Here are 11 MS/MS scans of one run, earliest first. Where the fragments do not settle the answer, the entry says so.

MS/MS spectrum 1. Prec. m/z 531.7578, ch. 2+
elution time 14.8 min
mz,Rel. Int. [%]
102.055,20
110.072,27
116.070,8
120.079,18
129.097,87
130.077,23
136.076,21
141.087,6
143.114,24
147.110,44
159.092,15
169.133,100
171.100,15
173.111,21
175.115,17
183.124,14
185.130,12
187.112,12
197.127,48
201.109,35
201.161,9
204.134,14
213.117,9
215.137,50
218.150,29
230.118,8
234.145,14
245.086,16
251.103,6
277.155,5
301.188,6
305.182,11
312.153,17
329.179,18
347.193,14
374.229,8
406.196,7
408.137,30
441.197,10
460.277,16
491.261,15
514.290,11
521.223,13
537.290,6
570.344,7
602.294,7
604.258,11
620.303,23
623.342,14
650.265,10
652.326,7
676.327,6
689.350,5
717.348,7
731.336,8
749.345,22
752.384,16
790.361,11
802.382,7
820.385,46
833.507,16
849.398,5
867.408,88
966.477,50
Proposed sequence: EIAEEWASK
Match confidence: very high
Share of listed intensity explained: 18%
Cleavages seen: 6 of 8
Measured neutral mass: 1061.501 Da
Peak identities: 102.055 = a_1, 159.092 = imm W, 215.137 = a_2, 234.145 = y_2, 305.182 = y_3, 491.261 = y_4, 602.294 = y_5-H2O, 620.303 = y_5, 731.336 = y_6-H2O, 749.345 = y_6, 820.385 = y_7

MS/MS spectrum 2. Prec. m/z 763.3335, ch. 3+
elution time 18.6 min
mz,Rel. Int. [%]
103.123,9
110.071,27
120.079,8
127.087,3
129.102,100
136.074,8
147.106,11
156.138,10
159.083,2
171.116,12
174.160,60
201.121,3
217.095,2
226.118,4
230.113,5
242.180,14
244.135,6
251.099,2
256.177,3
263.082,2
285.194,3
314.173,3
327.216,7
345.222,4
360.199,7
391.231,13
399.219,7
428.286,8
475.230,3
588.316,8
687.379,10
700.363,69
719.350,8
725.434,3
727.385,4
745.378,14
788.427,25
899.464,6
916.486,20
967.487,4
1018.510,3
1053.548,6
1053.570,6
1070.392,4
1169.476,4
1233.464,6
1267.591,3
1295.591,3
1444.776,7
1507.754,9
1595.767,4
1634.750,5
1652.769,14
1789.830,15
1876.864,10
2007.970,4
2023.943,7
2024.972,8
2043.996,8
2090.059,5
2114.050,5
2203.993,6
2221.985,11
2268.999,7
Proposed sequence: not identified
Measured neutral mass: 2286.979 Da

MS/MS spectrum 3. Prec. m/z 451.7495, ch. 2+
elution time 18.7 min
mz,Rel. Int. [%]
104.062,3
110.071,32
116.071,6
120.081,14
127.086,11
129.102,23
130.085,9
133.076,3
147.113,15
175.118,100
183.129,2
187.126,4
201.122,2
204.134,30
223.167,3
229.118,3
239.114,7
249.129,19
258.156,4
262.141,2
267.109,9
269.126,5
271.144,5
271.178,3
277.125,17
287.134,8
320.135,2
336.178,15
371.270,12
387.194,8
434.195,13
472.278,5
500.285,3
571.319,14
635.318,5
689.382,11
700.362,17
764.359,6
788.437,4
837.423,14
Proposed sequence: not identified
Measured neutral mass: 901.484 Da

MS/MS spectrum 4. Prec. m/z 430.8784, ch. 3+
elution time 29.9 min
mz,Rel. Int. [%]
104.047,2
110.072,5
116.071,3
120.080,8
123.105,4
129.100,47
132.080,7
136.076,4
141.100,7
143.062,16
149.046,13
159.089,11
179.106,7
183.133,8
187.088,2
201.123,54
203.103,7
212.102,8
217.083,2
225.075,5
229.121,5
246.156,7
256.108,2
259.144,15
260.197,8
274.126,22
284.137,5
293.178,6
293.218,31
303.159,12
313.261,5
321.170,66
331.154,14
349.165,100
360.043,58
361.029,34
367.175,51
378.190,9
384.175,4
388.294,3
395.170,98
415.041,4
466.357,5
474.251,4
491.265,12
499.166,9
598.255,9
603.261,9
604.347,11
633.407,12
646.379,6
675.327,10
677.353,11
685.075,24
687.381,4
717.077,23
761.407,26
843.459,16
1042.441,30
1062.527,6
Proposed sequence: DLDWDEELKK
Match confidence: moderate
Measured neutral mass: 1289.613 Da
Peak identities: 201.123 = a_2, 229.121 = b_2, 388.294 = y_3, 474.251 = y_7++, 646.379 = y_5, 761.407 = y_6, 1062.527 = y_8

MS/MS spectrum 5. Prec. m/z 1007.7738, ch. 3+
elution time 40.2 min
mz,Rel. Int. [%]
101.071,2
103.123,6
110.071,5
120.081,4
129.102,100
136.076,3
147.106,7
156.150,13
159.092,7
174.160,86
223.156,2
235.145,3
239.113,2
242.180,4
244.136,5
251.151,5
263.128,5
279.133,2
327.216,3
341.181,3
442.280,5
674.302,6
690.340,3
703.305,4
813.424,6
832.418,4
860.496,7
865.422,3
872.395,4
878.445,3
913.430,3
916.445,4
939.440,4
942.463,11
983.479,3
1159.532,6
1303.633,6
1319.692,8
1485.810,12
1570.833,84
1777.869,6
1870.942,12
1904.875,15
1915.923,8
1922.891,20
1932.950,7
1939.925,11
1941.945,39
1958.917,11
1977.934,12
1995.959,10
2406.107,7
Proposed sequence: no reliable match
Measured neutral mass: 3020.300 Da

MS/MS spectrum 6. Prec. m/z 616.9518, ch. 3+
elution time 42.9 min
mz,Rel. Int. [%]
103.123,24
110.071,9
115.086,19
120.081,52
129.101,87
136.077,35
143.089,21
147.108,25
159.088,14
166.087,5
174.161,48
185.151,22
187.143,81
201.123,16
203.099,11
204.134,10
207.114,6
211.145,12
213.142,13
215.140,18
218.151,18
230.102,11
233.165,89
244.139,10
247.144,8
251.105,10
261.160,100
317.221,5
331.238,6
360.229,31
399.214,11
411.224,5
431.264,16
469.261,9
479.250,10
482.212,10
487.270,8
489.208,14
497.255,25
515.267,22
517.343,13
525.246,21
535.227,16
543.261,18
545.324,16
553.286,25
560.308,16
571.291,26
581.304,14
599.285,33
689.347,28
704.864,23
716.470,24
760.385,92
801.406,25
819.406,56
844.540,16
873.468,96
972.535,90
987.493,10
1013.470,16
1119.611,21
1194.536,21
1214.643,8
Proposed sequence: none found
Measured neutral mass: 1847.834 Da
Seems to contain ions of: IFVLAEENLGK (2+, m/z 616.85): 204.134 = y_2, 261.160 = b_2, 317.221 = y_3, 360.229 = b_3, 431.264 = y_4, 560.308 = y_5, 689.347 = y_6, 760.385 = y_7, 873.468 = y_8, 972.535 = y_9, 1119.611 = y_10

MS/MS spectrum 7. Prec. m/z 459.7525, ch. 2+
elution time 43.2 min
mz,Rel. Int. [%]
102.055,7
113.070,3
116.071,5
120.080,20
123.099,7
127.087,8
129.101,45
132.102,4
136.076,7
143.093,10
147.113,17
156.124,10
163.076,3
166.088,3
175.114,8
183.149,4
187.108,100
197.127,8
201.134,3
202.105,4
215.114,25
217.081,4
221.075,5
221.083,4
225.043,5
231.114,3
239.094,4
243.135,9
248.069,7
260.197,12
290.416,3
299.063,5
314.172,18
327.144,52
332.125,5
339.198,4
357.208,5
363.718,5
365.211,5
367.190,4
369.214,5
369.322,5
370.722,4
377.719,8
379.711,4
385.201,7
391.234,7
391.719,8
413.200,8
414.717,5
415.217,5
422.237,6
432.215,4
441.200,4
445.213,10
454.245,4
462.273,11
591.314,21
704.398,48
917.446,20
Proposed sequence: DVLEAMIK
Match confidence: high
Share of listed intensity explained: 46%
Cleavages seen: 6 of 7
Measured neutral mass: 917.490 Da
Peak identities: 102.055 = imm E, 129.101 = y_1-H2O, 147.113 = y_1, 187.108 = a_2, 260.197 = y_2, 314.172 = internal-LEA, 332.125 = internal-EAM, 391.234 = y_3, 445.213 = internal-LEAM, 462.273 = y_4, 591.314 = y_5, 704.398 = y_6

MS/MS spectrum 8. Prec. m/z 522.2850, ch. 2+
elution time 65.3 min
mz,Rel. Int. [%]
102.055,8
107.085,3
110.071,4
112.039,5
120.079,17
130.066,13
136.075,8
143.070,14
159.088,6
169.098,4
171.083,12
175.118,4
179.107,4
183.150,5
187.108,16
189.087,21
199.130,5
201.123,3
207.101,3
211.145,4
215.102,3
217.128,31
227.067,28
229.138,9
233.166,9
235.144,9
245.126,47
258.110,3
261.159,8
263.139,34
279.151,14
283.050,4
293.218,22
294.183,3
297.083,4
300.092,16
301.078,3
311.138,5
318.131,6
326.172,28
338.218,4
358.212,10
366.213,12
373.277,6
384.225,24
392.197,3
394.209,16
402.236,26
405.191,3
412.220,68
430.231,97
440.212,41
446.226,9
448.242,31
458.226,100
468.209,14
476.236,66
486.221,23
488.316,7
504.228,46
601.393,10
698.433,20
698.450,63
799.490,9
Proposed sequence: [+42.0106]-SDTPLDLLK
Match confidence: moderate
Measured neutral mass: 1042.555 Da
Peak identities: 102.055 = a_1, 227.067 = b_2-H2O, 318.131 = a_3, 373.277 = y_3, 488.316 = y_4, 601.393 = y_5, 698.450 = y_6, 799.490 = y_7

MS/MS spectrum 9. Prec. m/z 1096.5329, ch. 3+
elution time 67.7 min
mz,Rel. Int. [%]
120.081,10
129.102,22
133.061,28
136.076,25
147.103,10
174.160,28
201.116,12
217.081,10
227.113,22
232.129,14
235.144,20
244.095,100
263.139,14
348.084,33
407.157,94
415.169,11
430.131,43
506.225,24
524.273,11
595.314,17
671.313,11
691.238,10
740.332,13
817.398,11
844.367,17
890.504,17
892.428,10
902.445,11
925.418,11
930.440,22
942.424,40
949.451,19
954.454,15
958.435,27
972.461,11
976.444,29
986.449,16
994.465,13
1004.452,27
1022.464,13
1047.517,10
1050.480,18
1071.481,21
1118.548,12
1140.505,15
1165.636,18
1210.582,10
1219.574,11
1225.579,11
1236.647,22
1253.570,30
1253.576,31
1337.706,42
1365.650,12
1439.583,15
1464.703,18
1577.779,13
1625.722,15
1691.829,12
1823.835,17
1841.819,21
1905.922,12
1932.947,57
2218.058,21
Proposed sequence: no confident match
Measured neutral mass: 3286.577 Da

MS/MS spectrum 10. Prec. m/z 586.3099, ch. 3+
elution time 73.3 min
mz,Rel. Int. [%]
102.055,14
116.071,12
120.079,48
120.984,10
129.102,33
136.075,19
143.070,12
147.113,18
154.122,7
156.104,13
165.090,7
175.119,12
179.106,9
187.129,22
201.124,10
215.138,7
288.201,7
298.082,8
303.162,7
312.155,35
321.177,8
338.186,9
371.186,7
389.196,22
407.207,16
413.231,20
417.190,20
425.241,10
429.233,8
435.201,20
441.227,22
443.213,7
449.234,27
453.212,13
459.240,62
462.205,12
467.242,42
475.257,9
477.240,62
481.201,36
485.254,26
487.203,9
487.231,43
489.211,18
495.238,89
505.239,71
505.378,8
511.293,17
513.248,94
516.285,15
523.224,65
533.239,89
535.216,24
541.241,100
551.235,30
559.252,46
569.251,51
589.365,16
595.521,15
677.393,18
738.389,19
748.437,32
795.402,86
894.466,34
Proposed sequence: unknown
Measured neutral mass: 1755.908 Da

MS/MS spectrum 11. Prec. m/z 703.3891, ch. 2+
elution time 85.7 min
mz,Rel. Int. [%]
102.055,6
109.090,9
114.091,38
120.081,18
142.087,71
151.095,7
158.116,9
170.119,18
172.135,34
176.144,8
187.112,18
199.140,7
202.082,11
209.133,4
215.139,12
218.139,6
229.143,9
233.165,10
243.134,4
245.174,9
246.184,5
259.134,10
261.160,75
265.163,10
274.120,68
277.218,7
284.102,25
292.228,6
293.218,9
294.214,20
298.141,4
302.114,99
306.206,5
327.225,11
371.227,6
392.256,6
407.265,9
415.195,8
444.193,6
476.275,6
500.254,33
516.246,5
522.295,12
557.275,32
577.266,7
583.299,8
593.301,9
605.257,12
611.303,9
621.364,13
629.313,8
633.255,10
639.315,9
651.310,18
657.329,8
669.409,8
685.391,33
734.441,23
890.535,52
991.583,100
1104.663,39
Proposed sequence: DWITGVIVDLFK
Match confidence: high
Share of listed intensity explained: 50%
Cleavages seen: 7 of 11
Measured neutral mass: 1404.764 Da
Peak identities: 120.081 = imm F, 215.139 = internal-IT, 233.165 = internal-LF-CO, 261.160 = internal-LF, 274.120 = a_2, 284.102 = b_2-H2O, 302.114 = b_2, 371.227 = internal-ITGV, 407.265 = y_3, 415.195 = b_3, 516.246 = b_4, 522.295 = y_4, 621.364 = y_5, 734.441 = y_6, 890.535 = y_8, 991.583 = y_9, 1104.663 = y_10

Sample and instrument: Cleavage enzyme: trypsin.